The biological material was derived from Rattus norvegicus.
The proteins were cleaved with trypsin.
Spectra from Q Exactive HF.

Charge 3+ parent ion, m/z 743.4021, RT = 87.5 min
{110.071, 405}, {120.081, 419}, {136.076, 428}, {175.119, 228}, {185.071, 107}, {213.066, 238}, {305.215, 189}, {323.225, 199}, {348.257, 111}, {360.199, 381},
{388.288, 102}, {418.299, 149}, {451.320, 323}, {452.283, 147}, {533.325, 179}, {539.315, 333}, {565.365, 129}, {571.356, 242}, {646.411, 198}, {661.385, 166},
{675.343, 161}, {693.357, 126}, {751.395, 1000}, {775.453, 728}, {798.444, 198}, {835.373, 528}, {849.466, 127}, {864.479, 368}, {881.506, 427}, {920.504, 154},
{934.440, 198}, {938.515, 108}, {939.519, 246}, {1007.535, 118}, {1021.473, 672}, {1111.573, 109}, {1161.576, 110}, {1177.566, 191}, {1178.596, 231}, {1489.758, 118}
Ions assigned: 175.12 y1, 571.36 y5, 533.33 b2, 646.41 b3, 775.45 b4, 938.52 b5, 920.50 b5-H2O, 136.08 Imm-Y, 305.22 tag ion
Sequence: [TMTpro]-EVLEYLGNSANYPVSIR (confidence 90%)
Mods: a TMTpro tag on the N-terminus
Formula: C94[13C]7H159N23[15N]2O31
Calculated monoisotopic mass: 2227.1809 Da
Intensity explained: 23%
Bonds covered: 6 of 16
Residues the ladder does not order: E1-V2, L6-Y12, P13-I16